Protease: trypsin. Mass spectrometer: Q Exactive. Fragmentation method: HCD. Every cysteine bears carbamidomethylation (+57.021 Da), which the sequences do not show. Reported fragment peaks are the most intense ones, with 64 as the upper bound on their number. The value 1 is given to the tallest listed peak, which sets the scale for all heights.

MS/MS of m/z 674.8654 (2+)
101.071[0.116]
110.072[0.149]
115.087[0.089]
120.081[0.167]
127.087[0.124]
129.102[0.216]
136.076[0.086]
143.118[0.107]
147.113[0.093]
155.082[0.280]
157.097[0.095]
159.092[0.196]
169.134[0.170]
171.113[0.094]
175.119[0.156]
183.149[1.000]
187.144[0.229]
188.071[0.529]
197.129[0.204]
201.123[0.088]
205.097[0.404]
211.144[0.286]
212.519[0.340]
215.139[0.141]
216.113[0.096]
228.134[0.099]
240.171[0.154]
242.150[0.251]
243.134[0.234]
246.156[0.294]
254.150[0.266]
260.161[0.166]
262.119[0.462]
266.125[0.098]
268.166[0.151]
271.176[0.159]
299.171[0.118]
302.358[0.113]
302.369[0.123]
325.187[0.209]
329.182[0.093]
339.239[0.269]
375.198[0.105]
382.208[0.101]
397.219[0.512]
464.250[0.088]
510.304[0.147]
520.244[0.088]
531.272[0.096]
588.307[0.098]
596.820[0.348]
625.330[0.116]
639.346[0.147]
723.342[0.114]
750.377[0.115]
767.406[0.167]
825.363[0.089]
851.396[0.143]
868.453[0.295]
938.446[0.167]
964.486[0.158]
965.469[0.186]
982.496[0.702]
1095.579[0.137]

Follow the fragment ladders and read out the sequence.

For the precursor at m/z 674.8654 in charge state 2+, the neutral mass is 1347.716 Da.

Reading from the C-terminal end, the y series starts at water plus a proton (19.018):
y2 260.161: +241.143 = a gap consistent with L/I + Q
y3 397.219: +137.058 = H
y4 510.304: +113.085 = L/I
y5 639.346: +129.042 = E
y6 767.406: +128.060 = Q
y7 868.453: +101.047 = T
y8 982.496: +114.043 = N
y9 1095.579: +113.083 = L/I
Last y ion to MH+: 253.14 = a gap consistent with P + R

Reading from the N-terminal end, the b series starts at a proton (1.007):
b? 157.097: +156.090 = a gap consistent with R, or G + V
b? 254.150: +97.053 = P

These singly charged ions give only part of the sequence: <gap 156.090>PLNTQELH<gap 241.143>. L = Leu or Ile.

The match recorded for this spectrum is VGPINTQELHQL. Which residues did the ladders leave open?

The gap of 156.090 is VG, calculated 156.090.
The gap of 241.143 is QL, calculated 241.143.
Calculated mass 1347.715 Da; observed 1347.716 Da.

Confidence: very high, 99%
Fragment matches: 982.50 = y8; 397.22 = y3; 596.82 = y10^2; 868.45 = y7; 254.15 = b3; 242.15 = y2-H2O; 243.13 = y2-NH3; 129.10 = a2; 325.19 = int. PIN; 965.47 = y8-NH3; 767.41 = y6; 260.16 = y2; 964.49 = y8-H2O; 268.17 = int. GPI; 110.07 = imm H; 639.35 = y5; 510.30 = y4; 1095.58 = y9; 101.07 = imm Q; 625.33 = y11^2; 750.38 = y6-NH3; 375.20 = y6-H2O^2; 382.21 = int. GPIN; 588.31 = y10-NH3^2; 157.10 = b2; 329.18 = int. INT; 464.25 = b5-NH3